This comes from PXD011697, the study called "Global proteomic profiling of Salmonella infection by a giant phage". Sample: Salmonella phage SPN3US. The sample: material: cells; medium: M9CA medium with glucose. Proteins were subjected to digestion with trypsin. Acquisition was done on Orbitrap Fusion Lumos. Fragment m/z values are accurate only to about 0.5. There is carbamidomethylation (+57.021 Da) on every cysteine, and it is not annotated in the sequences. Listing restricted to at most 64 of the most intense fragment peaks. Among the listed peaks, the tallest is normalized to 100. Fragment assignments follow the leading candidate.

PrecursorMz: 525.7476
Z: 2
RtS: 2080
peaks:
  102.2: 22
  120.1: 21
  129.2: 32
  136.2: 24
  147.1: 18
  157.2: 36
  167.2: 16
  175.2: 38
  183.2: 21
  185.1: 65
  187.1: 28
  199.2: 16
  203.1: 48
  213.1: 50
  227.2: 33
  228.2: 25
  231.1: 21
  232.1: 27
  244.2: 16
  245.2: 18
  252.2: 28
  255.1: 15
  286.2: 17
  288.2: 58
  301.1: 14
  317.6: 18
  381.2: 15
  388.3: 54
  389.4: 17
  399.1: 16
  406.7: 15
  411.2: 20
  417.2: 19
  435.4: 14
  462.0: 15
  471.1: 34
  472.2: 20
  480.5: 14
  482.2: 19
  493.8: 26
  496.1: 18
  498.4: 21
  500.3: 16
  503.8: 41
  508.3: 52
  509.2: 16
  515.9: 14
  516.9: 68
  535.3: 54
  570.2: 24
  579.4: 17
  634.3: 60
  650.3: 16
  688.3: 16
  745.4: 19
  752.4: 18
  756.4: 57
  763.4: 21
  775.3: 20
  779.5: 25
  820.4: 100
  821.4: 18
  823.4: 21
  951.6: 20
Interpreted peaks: y_1 +R (175.2); y_2 +G (232.1); y_4 +GV (388.3); y_5 +M(ox) (535.3); y_6 +V (634.3); y_7 +E (763.4); y_8 +G (820.4); b_2 +(ac)-ST (231.1); b_3 +G (288.2); b_4 +E (417.2); y_1-H2O (157.2); y_7-H2O (745.4); b_2-H2O (213.1); b_4-H2O (399.1); a_1 (102.2); a_2 (203.1); parent-H2O^2+ (516.9); y_4 iso1 (389.4); y_8 iso1 (821.4)
Match: (ac)-STGEVM(ox)GVGR 75%
Measured neutral mass: 1049.481 Da